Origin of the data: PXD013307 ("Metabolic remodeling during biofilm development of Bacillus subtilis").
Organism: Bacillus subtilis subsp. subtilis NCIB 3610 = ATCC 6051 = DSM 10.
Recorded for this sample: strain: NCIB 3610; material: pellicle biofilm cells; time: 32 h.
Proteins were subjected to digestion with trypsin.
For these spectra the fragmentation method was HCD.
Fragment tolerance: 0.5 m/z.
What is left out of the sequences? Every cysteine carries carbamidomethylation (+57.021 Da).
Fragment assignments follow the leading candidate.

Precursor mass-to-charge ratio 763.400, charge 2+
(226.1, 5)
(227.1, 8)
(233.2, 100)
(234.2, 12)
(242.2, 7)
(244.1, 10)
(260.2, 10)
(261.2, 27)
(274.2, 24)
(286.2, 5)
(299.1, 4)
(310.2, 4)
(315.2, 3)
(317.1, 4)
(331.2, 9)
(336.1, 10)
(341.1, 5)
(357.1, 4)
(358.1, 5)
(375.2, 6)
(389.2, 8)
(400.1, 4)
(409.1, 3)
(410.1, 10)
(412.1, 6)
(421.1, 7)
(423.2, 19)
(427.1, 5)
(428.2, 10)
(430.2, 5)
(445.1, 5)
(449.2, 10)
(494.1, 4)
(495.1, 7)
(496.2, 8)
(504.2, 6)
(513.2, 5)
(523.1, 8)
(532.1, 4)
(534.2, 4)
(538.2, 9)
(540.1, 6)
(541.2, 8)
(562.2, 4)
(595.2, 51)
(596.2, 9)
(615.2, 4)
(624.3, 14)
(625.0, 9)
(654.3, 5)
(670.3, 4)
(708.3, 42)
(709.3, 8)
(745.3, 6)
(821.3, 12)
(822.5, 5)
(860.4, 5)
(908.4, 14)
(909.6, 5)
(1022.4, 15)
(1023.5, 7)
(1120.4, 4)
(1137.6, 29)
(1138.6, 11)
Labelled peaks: a2 = 233.2 | y2-H2O = 242.2 | y2 = 260.2 | b2 = 261.2 | b3 = 389.2 | y3 = 423.2 | b4 = 504.2 | y4 = 538.2 | y5 = 595.2 | y5 M+1 = 596.2 | y11-H2O(2+) = 624.3 | y6 = 708.3 | y6 M+1 = 709.3 | y7 = 821.3 | y7 M+1 = 822.5 | y8 = 908.4 | y8 M+1 = 909.6 | y9 = 1022.4 | y9 M+1 = 1023.5 | y10-NH3 = 1120.4 | y10 = 1137.6 | y10 M+1 = 1138.6
Peptide: FIQDNSIIGDYIK
Probability: 0.99
Molecular formula: C70H108N16O22
Theoretical neutral mass: 1524.7824 Da
Bond coverage: 10 of 12
Order not shown by the fragments: F1-I2, I12-K13